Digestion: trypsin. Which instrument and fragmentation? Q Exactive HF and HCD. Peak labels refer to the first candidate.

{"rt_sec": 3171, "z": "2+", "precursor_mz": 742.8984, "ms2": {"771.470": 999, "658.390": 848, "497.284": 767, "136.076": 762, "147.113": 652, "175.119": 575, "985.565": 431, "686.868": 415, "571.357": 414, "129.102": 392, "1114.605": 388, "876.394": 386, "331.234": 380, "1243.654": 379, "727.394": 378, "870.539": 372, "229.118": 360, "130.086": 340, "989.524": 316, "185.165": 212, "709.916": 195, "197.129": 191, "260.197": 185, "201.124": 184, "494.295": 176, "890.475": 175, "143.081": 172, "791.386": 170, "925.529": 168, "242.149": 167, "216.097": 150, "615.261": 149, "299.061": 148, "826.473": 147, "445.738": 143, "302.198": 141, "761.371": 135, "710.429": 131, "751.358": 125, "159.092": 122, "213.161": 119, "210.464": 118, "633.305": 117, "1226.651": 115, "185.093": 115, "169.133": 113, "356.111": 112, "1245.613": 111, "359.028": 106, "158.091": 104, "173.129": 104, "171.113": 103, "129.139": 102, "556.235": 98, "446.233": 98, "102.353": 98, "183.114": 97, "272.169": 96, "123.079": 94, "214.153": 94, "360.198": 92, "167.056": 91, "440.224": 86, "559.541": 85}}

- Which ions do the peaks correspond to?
  175.119: y1
571.357: y5
658.390: y6
771.470: y7
870.539: y8
985.565: y9
1114.605: y10
1243.654: y11
143.081: b2
242.149: b3
615.261: b6
158.091: y1-NH3
214.153: a3

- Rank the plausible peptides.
  AAVEEDVISPVTVR (0.99)

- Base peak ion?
  The ion at m/z 771.470 is y7, corresponding to the last 7 residues (ISPVTVR), charge 1+.

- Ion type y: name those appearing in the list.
  y1, y5, y6, y7, y8, y9, y10 and y11.

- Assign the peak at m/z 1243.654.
  The signal at m/z 1243.654 corresponds to y11, namely the last 11 residues (EEDVISPVTVR), charge 1+.

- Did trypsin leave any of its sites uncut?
  Zero missed sites.